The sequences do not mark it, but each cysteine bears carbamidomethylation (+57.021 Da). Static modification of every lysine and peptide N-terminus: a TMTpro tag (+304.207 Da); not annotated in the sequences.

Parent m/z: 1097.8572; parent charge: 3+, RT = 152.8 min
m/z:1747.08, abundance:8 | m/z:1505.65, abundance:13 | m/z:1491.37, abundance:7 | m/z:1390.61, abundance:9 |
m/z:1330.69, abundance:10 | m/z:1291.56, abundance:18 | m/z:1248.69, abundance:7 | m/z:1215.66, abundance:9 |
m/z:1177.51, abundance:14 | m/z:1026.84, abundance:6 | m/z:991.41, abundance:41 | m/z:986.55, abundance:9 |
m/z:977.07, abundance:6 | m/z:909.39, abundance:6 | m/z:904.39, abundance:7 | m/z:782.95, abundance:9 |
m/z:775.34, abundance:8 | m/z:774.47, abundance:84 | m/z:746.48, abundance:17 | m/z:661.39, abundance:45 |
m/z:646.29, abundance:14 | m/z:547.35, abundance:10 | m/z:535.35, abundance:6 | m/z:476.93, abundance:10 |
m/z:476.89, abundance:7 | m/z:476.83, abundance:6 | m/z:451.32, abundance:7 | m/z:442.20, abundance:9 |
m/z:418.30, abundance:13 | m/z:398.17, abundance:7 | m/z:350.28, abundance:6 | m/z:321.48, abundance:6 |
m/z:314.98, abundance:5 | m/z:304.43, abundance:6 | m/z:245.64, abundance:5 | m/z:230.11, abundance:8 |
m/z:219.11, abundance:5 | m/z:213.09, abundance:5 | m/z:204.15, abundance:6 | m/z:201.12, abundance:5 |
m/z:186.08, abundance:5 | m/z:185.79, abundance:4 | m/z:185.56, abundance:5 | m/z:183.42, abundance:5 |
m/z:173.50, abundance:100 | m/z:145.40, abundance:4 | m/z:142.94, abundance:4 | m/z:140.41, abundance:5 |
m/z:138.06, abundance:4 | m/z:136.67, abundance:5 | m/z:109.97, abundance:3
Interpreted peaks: 201.12 is TV internal, 213.09 is PD internal, 230.11 is TQ internal, 418.30 is b1, 442.20 is PDTQ internal, 547.35 is b2, 646.29 is y5, 661.39 is b3, 746.48 is a4, 774.47 is b4, 775.34 is y6, 904.39 is y7, 986.55 is b6, 991.41 is y8, 1177.51 is y10, 1215.66 is b8, 1291.56 is y11, 1330.69 is b9, 1390.61 is y12, 1505.65 is y13
Ranked matches:
1. LENLPDTQDQQTVDVNSVSEENENNR | 0.99
Mods: only the fixed ones
Formula: C127[13C]7H216N38[15N]2O56
Monoisotopic mass: 3290.5459 Da
Precursor mass error: +1.2 ppm
Measured neutral mass: 3290.550 Da
Order taken from the database: P5-D6, T7-Q8, Q10-V13, S17-V18, N22-R26

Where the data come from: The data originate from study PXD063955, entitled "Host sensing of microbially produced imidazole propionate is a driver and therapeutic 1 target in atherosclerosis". The sample derives from Mus musculus. The proteins were cleaved with trypsin. The spectra come from Orbitrap Fusion, and fragmentation was by HCD.